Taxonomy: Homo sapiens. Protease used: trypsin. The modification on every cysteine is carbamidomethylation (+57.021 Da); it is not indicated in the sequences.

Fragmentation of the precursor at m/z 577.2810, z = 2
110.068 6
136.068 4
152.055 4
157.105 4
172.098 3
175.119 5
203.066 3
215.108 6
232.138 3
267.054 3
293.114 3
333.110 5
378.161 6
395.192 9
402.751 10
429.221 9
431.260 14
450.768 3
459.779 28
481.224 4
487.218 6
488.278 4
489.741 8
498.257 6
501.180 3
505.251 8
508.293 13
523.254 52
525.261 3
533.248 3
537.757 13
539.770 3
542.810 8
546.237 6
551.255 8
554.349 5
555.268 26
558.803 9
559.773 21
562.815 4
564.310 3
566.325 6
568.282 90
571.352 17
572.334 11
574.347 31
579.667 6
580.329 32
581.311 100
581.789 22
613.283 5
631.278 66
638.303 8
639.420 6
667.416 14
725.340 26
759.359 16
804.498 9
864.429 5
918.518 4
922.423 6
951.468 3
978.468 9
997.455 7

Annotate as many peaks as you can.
[(175.119, "y1 +R"), (232.138, "y2 +G"), (395.192, "y3 +Y"), (523.254, "y4 +Q"), (638.303, "y5 +D"), (725.340, "y6 +S"), (429.221, "b4"), (631.278, "b6 +SD"), (759.359, "b7 +Q"), (922.423, "b8 +Y"), (157.105, "y1-H2O"), (215.108, "y2-NH3"), (505.251, "y4-H2O"), (864.429, "y7-NH3"), (978.468, "y8-NH3"), (489.741, "y8-NH3^2+"), (539.770, "y9-H2O^2+"), (498.257, "b5-H2O"), (613.283, "b6-H2O"), (481.224, "b9-H2O^2+"), (568.282, "p-H2O^2+"), (487.218, "int RSDQ")]

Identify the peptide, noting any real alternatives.
GTNRSDQYGR (0.99)

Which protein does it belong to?
Protease 1 (P15636, Achromobacter lyticus), residues 425 to 434.

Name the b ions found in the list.
b4, b6, b7 and b8.

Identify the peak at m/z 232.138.
mz=232.138; ion=y2; description=the last 2 residues (GR), charge 1+